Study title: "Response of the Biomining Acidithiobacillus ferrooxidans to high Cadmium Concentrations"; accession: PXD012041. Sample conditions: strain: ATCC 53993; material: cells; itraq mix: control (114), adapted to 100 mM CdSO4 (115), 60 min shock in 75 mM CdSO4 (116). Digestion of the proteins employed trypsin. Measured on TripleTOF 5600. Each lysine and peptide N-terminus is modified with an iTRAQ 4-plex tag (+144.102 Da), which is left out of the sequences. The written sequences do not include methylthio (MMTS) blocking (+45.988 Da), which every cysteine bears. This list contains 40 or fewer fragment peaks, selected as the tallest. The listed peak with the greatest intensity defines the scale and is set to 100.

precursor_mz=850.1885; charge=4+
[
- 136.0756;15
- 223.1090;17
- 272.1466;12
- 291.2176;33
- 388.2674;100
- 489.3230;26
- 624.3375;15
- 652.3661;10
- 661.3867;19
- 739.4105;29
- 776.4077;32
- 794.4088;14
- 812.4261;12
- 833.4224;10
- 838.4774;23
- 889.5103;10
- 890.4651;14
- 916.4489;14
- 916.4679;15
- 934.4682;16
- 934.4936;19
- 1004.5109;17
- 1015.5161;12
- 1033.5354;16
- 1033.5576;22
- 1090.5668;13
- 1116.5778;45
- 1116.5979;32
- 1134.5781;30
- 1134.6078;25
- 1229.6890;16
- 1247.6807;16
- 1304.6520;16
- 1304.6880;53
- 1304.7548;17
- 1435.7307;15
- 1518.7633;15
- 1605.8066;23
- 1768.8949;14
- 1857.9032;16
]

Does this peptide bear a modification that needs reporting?
Modifications to report: none.

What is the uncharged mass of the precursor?
A neutral mass of 3396.725 Da follows from (m/z − 1.00728) × 4.

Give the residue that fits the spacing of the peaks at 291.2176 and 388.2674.
The gap equals 97.0498 and corresponds to proline (P), which has a residue mass of 97.0528.

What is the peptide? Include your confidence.
KEDDGTVTIGMTSYACALAGQIVSYTPK
Confidence: near certain, 99%

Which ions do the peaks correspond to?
[(136.0756, "imm Y"), (291.2176, "y1"), (388.2674, "y2"), (489.3230, "y3"), (624.3375, "b9^2"), (652.3661, "y4"), (661.3867, "b3"), (739.4105, "y5"), (776.4077, "b4"), (812.4261, "b13^2"), (833.4224, "b5"), (838.4774, "y6"), (916.4679, "b6-18"), (934.4682, "b6"), (1015.5161, "b7-18"), (1033.5354, "b7"), (1116.5778, "b8-18"), (1134.5781, "b8"), (1247.6807, "b9"), (1304.6880, "b10"), (1435.7307, "b11"), (1518.7633, "b12-18"), (1605.8066, "b13-18"), (1768.8949, "b14-18"), (1857.9032, "b15")]

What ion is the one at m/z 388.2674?
That's y2 at m/z 388.2674, in other words the last 2 residues (PK), charge 1+.